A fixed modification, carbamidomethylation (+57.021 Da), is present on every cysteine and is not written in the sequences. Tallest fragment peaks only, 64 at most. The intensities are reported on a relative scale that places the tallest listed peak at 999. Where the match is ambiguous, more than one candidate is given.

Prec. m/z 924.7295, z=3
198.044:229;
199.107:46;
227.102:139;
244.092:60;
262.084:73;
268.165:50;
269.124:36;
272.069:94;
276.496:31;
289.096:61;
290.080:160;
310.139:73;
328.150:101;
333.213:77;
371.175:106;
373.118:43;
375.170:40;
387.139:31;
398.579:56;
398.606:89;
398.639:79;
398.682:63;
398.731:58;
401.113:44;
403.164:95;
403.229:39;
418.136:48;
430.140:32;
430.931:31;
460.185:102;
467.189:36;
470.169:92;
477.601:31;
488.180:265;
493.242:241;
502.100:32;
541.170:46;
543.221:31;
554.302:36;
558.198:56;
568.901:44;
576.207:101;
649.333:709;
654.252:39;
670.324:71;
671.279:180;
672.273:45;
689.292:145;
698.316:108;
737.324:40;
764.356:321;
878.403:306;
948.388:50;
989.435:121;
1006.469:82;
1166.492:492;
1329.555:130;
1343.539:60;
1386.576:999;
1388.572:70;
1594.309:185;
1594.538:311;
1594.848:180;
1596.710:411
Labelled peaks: 649.33: y6; 1166.49: y10; 1596.71: y14; 764.36: y7; 878.40: y8; 488.18: int PETC; 493.24: y4; 671.28: b6-H2O; 290.08: int CE; 689.29: b6; 227.10: int PE; 1329.56: y11; 989.44: y9-NH3; 698.32: int PETCPI; 371.18: int CPI; 328.15: int PET; 576.21: b5; 403.16: int CEI; 272.07: int CE-H2O; 1006.47: y9; 333.21: y3; 310.14: int PET-H2O; 262.08: int TC; 289.10: int QC; 558.20: b5-H2O; 268.17: int PIG; 418.14: int QCE; 199.11: int PE-CO; 269.12: b3-H2O; 430.14: b4-NH3
Rank 1: GTQCEIPETCPIGYCQNN[+0.9840]GVCSVK [99%]
Molecular formula: C112H178N32O42S4
Monoisotopic mass: 2771.1659 Da
Precursor error: +0.3 ppm
Share of listed intensity explained: 59%
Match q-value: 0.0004
Order not fixed by the main ion series: G1-E5, P7-C10, P11-G13, G19-V20, S22-K24

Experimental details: Sampled organism(s): Schistosoma mansoni. Recorded for this sample: material: esophageal fragment of adult worm; time: adult, 45 days after mouse infection. The enzyme used for digestion was trypsin. Which instrument? Q Exactive HF.